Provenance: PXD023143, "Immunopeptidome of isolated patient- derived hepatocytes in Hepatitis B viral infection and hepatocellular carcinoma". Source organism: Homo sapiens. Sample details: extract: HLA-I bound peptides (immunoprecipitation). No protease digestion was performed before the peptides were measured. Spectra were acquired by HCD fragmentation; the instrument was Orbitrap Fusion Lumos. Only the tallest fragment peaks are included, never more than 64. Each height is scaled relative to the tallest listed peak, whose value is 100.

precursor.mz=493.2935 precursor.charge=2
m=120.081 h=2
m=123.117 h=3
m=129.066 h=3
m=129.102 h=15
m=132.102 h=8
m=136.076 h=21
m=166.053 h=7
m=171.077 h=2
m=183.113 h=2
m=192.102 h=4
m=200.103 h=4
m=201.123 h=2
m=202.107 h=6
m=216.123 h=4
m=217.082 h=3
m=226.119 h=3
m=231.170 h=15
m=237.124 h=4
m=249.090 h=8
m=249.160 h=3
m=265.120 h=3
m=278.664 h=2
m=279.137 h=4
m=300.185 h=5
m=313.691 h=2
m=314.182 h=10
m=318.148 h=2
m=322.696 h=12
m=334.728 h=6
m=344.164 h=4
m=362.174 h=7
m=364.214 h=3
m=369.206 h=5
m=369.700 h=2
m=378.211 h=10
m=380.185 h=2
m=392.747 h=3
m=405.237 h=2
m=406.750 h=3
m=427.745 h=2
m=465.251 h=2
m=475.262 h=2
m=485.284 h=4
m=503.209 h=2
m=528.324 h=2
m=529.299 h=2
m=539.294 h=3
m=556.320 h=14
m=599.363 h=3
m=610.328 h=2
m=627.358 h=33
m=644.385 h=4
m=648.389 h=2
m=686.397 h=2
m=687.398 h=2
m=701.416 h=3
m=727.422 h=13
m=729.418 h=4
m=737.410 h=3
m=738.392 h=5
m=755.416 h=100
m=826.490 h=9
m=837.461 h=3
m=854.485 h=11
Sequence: QRLSAAQVL - 0.99
Modified residues: none
Theoretical neutral mass: 984.5716 Da
Error: +0.8 ppm
Share of listed intensity explained: 61%
Bond coverage: 6 of 8
Residues the ladder does not order: Q1-R2, L3-S4
Annotated peaks:
132.102	y1
231.170	y2
701.416	y7
485.284	b4
556.320	b5
278.664	b5++
627.358	b6
314.182	b6++
755.416	b7
378.211	b7++
854.485	b8
427.745	b8++
539.294	b5-NH3
610.328	b6-NH3
737.410	b7-H2O
738.392	b7-NH3
369.206	b7-H2O++
369.700	b7-NH3++
837.461	b8-NH3
528.324	a5
599.363	a6
727.422	a7
826.490	a8
183.113	int(LS-H2O)
200.103	int(AQ)
201.123	int(LS)